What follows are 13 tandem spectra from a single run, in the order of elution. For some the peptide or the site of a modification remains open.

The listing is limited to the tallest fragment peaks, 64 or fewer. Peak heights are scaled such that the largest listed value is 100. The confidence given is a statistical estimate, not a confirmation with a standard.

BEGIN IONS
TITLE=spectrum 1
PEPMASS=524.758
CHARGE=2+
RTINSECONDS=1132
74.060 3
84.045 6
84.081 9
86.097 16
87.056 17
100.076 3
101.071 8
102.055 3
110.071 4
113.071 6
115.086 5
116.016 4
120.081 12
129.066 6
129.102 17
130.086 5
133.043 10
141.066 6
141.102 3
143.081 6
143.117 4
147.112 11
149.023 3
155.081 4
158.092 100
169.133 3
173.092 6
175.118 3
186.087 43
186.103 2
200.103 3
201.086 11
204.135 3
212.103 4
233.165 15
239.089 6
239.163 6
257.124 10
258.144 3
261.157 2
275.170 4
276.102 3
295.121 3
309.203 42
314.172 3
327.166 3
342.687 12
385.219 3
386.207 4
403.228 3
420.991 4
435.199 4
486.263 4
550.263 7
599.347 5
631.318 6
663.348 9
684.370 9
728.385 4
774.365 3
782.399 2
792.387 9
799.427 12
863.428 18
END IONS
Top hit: [Carbamidomethyl]-GAAELM[Oxidation]QQK (70%); or other (30%)
Precursor neutral mass: 1047.501 Da
Peaks accounted for: 147.112: y1 | 275.170: y2 | 403.228: y3 | 550.263: y4 | 663.348: y5 | 792.387: y6 | 863.428: y7 | 186.087: b2 | 257.124: b3 | 129.102: y1-H2O | 130.086: y1-NH3 | 258.144: y2-NH3 | 385.219: y3-H2O | 386.207: y3-NH3 | 486.263: y4-CH4SO | 599.347: y5-CH4SO | 799.427: y7-CH4SO | 87.056: a1 | 158.092: a2 | 115.086: internal AA-CO | 143.081: internal AA | 173.092: internal AE-CO | 201.086: internal AE | 276.102: internal M[Oxidation]Q | 314.172: internal AEL | 84.045: imm(E-H2O) | 84.081: imm(K-NH3) | 86.097: imm(L/I) | 101.071: imm(Q) | 102.055: imm(E)

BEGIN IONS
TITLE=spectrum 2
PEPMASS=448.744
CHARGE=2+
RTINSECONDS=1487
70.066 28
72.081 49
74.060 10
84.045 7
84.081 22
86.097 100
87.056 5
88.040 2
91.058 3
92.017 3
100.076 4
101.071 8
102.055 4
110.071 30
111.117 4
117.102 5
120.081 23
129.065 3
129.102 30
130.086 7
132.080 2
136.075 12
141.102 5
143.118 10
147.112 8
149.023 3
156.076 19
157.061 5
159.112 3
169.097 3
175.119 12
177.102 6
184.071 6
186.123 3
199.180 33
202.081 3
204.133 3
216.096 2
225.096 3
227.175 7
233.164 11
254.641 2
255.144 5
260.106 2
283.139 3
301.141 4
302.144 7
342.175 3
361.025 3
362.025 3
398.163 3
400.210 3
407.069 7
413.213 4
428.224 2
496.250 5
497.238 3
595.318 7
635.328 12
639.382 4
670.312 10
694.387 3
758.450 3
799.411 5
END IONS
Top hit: not identified
Precursor neutral mass: 895.473 Da

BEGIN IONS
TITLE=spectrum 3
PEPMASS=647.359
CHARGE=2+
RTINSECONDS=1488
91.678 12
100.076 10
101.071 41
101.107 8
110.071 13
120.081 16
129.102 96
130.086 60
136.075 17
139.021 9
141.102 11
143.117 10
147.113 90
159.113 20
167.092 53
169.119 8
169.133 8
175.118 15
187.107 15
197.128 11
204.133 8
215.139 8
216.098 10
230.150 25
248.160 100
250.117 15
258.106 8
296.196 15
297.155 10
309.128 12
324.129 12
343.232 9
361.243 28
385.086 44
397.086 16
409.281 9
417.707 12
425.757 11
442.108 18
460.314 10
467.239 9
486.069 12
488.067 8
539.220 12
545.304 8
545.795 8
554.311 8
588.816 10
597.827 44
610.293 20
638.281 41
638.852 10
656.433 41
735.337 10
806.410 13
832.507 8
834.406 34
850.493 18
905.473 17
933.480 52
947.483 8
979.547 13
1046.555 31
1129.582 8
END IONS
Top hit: VSQEH[Carbamidomethyl]PVVLTK (75%); or other (25%)
Precursor neutral mass: 1292.703 Da
Peaks accounted for: 147.113: y1 | 248.160: y2 | 361.243: y3 | 460.314: y4 | 656.433: y6 | 425.757: y7²⁺ | 979.547: y8 | 554.311: y9²⁺ | 597.827: y10²⁺ | 187.107: b2 | 638.281: b5 | 735.337: b6 | 834.406: b7 | 417.707: b7²⁺ | 933.480: b8 | 467.239: b8²⁺ | 1046.555: b9 | 129.102: y1-H2O | 130.086: y1-NH3 | 230.150: y2-H2O | 343.232: y3-H2O | 832.507: y7-H2O | 545.304: y9-H2O²⁺ | 545.795: y9-NH3²⁺ | 588.816: y10-H2O²⁺ | 297.155: b3-H2O | 1129.582: b10-H2O | 159.113: a2 | 610.293: a5 | 806.410: a7 | 638.852: precursor-NH3²⁺ | 169.133: internal PV-CO | 197.128: internal PV | 215.139: internal LT | 216.098: internal SQ | 258.106: internal QE | 296.196: internal PVV | 324.129: internal EH[Carbamidomethyl] | 409.281: internal PVVL | 539.220: internal SQEH[Carbamidomethyl] | 101.071: imm(Q) | 101.107: imm(K) | 110.071: imm(H)

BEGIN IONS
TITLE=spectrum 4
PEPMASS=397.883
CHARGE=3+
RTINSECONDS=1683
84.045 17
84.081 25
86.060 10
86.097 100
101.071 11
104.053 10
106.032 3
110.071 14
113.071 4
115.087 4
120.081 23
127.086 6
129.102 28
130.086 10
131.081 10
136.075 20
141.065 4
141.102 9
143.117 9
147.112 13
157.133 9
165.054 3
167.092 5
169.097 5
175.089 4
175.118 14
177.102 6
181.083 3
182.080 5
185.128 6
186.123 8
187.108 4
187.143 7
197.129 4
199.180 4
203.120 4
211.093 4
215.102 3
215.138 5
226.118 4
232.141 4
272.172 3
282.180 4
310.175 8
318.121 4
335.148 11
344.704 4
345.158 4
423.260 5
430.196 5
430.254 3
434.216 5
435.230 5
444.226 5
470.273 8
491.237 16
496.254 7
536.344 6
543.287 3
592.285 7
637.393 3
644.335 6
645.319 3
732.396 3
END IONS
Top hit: [Carbamidomethyl]-IKMVATGVC[Carbamidomethyl]R (70%); or other (30%)
Precursor neutral mass: 1190.627 Da
Peaks accounted for: 175.118: y1 | 335.148: y2 | 434.216: y3 | 491.237: y4 | 592.285: y5 | 318.121: y2-NH3 | 282.180: b2-NH3 | 141.102: b2-H2O²⁺ | 143.117: a1 | 84.081: imm(K-NH3) | 86.097: imm(L/I) | 104.053: imm(M)

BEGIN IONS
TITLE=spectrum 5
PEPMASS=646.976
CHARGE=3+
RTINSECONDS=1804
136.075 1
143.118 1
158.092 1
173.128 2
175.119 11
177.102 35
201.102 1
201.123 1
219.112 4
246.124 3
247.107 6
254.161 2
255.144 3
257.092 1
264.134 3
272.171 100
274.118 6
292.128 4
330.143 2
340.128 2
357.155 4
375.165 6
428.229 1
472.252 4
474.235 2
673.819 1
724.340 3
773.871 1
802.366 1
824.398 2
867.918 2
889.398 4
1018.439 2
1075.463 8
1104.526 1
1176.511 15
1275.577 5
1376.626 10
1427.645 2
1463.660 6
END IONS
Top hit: [Carbamidomethyl]-FSTVTGESGSADTVRDPR (40%); or other (60%)
Precursor neutral mass: 1937.906 Da
Peaks accounted for: 175.119: y1 | 272.171: y2 | 673.819: y13²⁺ | 724.340: y14²⁺ | 773.871: y15²⁺ | 824.398: y16²⁺ | 867.918: y17²⁺ | 292.128: b2 | 158.092: y1-NH3 | 254.161: y2-H2O | 255.144: y2-NH3 | 274.118: b2-H2O | 375.165: b3-H2O | 474.235: b4-H2O | 177.102: a1 | 264.134: a2 | 173.128: internal TV-CO | 201.123: internal TV | 472.252: internal DTVR

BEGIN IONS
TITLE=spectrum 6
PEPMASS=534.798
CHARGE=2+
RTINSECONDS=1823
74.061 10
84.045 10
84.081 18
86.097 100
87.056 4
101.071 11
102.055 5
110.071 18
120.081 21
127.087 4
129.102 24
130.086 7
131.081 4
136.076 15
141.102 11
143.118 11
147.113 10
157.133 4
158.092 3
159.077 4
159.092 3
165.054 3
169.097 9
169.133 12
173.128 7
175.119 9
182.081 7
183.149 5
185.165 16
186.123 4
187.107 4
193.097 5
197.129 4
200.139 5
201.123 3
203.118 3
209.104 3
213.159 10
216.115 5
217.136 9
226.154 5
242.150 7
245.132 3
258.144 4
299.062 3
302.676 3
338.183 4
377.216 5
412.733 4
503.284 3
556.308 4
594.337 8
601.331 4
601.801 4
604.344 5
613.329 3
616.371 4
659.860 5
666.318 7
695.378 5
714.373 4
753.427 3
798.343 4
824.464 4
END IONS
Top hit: LMAHLINEK (70%); or other (30%)
Precursor neutral mass: 1067.581 Da
Peaks accounted for: 147.113: y1 | 503.284: y4 | 616.371: y5 | 753.427: y6 | 377.216: y6²⁺ | 824.464: y7 | 412.733: y7²⁺ | 245.132: b2 | 129.102: y1-H2O | 130.086: y1-NH3 | 258.144: y2-H2O | 217.136: a2 | 84.045: imm(E-H2O) | 84.081: imm(K-NH3) | 86.097: imm(L/I) | 87.056: imm(N) | 102.055: imm(E) | 110.071: imm(H)

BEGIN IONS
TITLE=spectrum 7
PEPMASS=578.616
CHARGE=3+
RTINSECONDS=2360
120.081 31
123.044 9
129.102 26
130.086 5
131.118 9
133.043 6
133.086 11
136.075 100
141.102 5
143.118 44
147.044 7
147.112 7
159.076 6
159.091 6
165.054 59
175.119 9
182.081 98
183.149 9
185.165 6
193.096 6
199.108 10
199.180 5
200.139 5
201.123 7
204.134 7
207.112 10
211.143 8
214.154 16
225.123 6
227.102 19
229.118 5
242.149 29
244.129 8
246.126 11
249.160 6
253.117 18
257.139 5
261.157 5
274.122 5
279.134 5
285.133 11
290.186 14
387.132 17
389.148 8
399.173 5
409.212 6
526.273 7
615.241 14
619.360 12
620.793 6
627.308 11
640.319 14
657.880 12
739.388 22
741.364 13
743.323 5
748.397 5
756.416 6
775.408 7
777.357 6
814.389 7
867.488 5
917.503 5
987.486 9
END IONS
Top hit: IQFHNVKPEC[Carbamidomethyl]LDAY (98%)
Elemental formula: C78H116N20O23S | Monoisotopic mass: 1732.8243 Da | Share of listed intensity explained: 56% | Precursor neutral mass: 1732.826 Da | Order not shown by the fragments: I1-Q2, F3-H4, P8-C10, L11-D12
Peaks accounted for: 182.081: y1 | 253.117: y2 | 242.149: b2 | 526.273: b4 | 640.319: b5 | 739.388: b6 | 867.488: b7 | 627.308: b10²⁺ | 741.364: b12²⁺ | 225.123: b2-NH3 | 214.154: a2 | 199.108: internal PE-CO | 201.123: internal LD-CO | 227.102: internal PE | 229.118: internal LD | 246.126: internal C[Carbamidomethyl]L-CO | 257.139: internal FH-CO | 274.122: internal C[Carbamidomethyl]L | 285.133: internal FH | 387.132: internal PEC[Carbamidomethyl] | 389.148: internal C[Carbamidomethyl]LD | 615.241: internal PEC[Carbamidomethyl]LD | 120.081: imm(F) | 133.043: imm(C(cam)) | 136.075: imm(Y)

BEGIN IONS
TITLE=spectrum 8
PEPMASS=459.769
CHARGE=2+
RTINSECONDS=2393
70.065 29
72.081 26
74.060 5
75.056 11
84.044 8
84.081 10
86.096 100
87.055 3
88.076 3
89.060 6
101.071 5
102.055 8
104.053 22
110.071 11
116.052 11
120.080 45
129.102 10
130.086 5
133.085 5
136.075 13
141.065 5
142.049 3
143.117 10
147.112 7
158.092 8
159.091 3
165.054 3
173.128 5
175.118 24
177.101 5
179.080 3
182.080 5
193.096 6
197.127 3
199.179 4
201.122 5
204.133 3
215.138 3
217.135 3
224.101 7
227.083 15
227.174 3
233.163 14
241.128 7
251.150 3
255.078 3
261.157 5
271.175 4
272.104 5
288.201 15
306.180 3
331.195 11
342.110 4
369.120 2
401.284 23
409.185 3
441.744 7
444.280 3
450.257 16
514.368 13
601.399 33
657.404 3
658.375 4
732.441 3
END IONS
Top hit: LFVDIPSK (40%); or other (60%)
Precursor neutral mass: 917.523 Da
Peaks accounted for: 147.112: y1 | 331.195: y3 | 444.280: y4 | 658.375: y6 | 261.157: b2 | 129.102: y1-H2O | 130.086: y1-NH3 | 233.163: a2 | 70.065: imm(P) | 72.081: imm(V) | 84.081: imm(K-NH3) | 86.096: imm(L/I) | 120.080: imm(F)

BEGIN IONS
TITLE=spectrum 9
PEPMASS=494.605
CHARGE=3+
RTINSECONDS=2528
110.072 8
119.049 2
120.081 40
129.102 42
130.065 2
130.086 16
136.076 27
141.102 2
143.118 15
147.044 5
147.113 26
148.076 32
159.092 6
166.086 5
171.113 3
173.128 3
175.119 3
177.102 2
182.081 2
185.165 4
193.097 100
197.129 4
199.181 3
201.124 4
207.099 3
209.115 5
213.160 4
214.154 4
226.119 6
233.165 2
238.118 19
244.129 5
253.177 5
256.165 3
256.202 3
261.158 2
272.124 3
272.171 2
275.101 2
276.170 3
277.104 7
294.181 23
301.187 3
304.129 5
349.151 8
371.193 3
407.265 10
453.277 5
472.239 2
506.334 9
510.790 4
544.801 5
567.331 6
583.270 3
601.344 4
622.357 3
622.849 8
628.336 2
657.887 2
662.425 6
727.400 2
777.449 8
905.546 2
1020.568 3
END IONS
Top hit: [Carbamidomethyl]-YQLDKDGVVLFK (70%); or other (30%)
Precursor neutral mass: 1480.793 Da
Peaks accounted for: 147.113: y1 | 294.181: y2 | 407.265: y3 | 506.334: y4 | 662.425: y6 | 777.449: y7 | 905.546: y8 | 453.277: y8²⁺ | 1020.568: y9 | 510.790: y9²⁺ | 567.331: y10²⁺ | 349.151: b2 | 129.102: y1-H2O | 130.086: y1-NH3 | 276.170: y2-H2O | 622.357: y11-H2O²⁺ | 622.849: y11-NH3²⁺ | 193.097: a1 | 185.165: internal VL-CO | 213.160: internal VL | 233.165: internal LF-CO | 244.129: internal DK | 256.165: internal GVV | 261.158: internal LF | 272.124: internal DGV | 371.193: internal DGVV | 472.239: internal LDKD | 120.081: imm(F) | 136.076: imm(Y)

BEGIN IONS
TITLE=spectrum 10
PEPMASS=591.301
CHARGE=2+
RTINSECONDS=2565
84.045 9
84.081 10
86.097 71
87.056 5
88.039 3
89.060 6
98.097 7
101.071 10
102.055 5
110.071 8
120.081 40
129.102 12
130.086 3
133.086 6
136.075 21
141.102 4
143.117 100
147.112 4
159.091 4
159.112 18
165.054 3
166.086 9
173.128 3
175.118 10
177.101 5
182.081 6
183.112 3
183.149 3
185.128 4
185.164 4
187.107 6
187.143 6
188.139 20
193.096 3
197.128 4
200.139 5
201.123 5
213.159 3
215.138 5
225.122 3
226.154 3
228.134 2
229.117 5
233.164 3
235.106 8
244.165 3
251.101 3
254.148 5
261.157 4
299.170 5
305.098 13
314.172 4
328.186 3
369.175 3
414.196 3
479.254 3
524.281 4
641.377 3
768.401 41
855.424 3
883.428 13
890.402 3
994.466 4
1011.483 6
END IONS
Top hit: [Carbamidomethyl]-LQDPFSVYR (90%)
Elemental formula: C54H80N14O16 | Monoisotopic mass: 1180.5877 Da | Share of listed intensity explained: 62% | Precursor neutral mass: 1180.587 Da | Order not shown by the fragments: P4-F5, S6-Y8
Peaks accounted for: 175.118: y1 | 524.281: y4 | 768.401: y6 | 883.428: y7 | 1011.483: y8 | 299.170: b2 | 414.196: b3 | 994.466: y8-NH3 | 143.117: a1 | 159.112: internal SV-CO | 187.107: internal SV | 235.106: internal FS | 84.045: imm(Q-NH3) | 86.097: imm(L/I) | 88.039: imm(D) | 101.071: imm(Q) | 120.081: imm(F) | 136.075: imm(Y)

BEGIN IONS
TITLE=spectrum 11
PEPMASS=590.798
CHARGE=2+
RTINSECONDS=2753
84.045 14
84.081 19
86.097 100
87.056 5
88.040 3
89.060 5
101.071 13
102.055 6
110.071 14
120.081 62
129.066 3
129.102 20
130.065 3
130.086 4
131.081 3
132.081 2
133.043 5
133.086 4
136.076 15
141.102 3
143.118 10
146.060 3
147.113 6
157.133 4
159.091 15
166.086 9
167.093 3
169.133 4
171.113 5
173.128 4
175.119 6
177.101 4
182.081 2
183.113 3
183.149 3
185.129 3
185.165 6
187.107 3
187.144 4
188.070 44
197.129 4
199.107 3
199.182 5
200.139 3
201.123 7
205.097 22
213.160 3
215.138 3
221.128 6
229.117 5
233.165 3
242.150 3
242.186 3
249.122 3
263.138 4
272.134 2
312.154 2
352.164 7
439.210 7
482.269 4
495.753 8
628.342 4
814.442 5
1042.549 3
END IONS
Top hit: no peptide assigned
Precursor neutral mass: 1179.581 Da

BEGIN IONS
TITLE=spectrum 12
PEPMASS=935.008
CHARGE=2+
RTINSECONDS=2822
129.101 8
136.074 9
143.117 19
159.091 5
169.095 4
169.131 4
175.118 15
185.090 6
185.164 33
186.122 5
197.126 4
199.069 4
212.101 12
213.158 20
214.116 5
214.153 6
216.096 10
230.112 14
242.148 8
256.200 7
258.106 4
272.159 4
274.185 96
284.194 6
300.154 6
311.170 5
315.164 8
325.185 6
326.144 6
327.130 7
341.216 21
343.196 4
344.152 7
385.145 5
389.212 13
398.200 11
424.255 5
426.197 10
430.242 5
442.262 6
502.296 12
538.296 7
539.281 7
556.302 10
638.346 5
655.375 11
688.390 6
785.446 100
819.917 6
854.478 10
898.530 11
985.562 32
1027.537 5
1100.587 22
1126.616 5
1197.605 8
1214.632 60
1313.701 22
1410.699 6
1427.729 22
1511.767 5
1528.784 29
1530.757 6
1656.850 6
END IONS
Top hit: VIQTNVNDSLPSVLDVR (99%)
Elemental formula: C80H137N23O28 | Monoisotopic mass: 1868.0003 Da | Share of listed intensity explained: 82% | Precursor neutral mass: 1868.001 Da | Order not shown by the fragments: V1-I2, S12-V13
Peaks accounted for: 175.118: y1 | 274.185: y2 | 389.212: y3 | 502.296: y4 | 688.390: y6 | 785.446: y7 | 898.530: y8 | 985.562: y9 | 1100.587: y10 | 1214.632: y11 | 1313.701: y12 | 1427.729: y13 | 1528.784: y14 | 1656.850: y15 | 213.158: b2 | 341.216: b3 | 442.262: b4 | 556.302: b5 | 655.375: b6 | 1197.605: y11-NH3 | 1410.699: y13-NH3 | 1511.767: y14-NH3 | 819.917: y15-H2O²⁺ | 424.255: b4-H2O | 538.296: b5-H2O | 539.281: b5-NH3 | 638.346: b6-NH3 | 185.164: a2 | 185.090: internal PS | 186.122: internal NV-CO | 212.101: internal QT-H2O | 214.116: internal NV | 214.153: internal IQ-CO | 216.096: internal TN | 230.112: internal QT | 242.148: internal IQ | 315.164: internal TNV | 325.185: internal IQT-H2O | 326.144: internal QTN-H2O | 343.196: internal IQT | 344.152: internal QTN

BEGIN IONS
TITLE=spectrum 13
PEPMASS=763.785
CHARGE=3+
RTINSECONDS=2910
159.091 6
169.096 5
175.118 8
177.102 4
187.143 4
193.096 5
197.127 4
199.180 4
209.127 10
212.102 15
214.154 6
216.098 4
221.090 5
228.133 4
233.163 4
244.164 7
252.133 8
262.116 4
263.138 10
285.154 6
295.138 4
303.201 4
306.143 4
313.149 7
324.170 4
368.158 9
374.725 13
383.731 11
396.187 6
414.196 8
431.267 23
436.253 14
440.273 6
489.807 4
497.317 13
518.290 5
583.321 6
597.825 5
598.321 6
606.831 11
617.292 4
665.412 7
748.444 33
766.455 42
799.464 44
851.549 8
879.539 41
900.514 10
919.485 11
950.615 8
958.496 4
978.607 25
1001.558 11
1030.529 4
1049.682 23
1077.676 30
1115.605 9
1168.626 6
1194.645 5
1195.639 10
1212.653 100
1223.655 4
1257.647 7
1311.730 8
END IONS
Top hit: [Carbamidomethyl]-RLGIPATIVVPNTTPALTIER (65%); or other (35%)
Precursor neutral mass: 2288.333 Da
Peaks accounted for: 175.118: y1 | 209.127: y3²⁺ | 518.290: y4 | 799.464: y7 | 900.514: y8 | 1001.558: y9 | 1115.605: y10 | 1212.653: y11 | 606.831: y11²⁺ | 1311.730: y12 | 497.317: b4 | 665.412: b6 | 766.455: b7 | 383.731: b7²⁺ | 879.539: b8 | 440.273: b8²⁺ | 978.607: b9 | 489.807: b9²⁺ | 1077.676: b10 | 1194.645: y11-H2O | 1195.639: y11-NH3 | 597.825: y11-H2O²⁺ | 598.321: y11-NH3²⁺ | 748.444: b7-H2O | 374.725: b7-H2O²⁺ | 431.267: b8-H2O²⁺ | 851.549: a8 | 950.615: a9 | 1049.682: a10 | 169.096: internal PA | 197.127: internal VP | 212.102: internal PN | 216.098: internal NT | 295.138: internal PNT-H2O | 313.149: internal PNT | 414.196: internal PNTT

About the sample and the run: Runs compare knockout and wild-type samples across two acquisition batches. The later batch pairs liver and lung samples from individual knockout and wild-type animals; the earlier batch splits samples into H and L groups. Sample conditions: material: liver. The digesting enzyme was trypsin. For these spectra the fragmentation method was HCD.